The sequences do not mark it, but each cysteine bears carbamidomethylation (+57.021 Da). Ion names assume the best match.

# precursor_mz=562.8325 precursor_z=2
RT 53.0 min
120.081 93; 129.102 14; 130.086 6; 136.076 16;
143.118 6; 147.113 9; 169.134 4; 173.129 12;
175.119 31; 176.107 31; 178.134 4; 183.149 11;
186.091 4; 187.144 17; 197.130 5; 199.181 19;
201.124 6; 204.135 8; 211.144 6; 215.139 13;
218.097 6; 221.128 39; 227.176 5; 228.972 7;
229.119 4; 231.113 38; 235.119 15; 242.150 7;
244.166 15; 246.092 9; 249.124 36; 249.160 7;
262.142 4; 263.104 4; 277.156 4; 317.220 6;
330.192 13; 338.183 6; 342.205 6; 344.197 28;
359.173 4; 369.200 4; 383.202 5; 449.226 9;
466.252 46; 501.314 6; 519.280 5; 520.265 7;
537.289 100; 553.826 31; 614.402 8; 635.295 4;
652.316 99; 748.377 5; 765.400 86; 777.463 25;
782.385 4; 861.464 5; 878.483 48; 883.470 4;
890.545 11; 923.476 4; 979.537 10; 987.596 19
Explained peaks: 175.119 = y1 +R | 501.314 = y5 | 614.402 = y6 +I | 777.463 = y7 +Y | 890.545 = y8 +I | 987.596 = y9 +P | 235.119 = b2 +HP | 330.192 = b3-H2O | 553.826 = p-H2O++ | 136.076 = Y immonium
Rank 1: HPIYIVVAGR
Posterior probability: 0.90
Calculated mass: 1123.6502 Da | Backbone bonds with an ion: 6 of 9 | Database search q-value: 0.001 | Peptide ends: one end was not made by the enzyme

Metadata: The sample: organism: Metallosphaera javensis; material: whole cells; treatment: none (host monoculture). Proteolytic enzyme: trypsin. The instrument was Orbitrap Exploris 480, and the fragmentation method was HCD.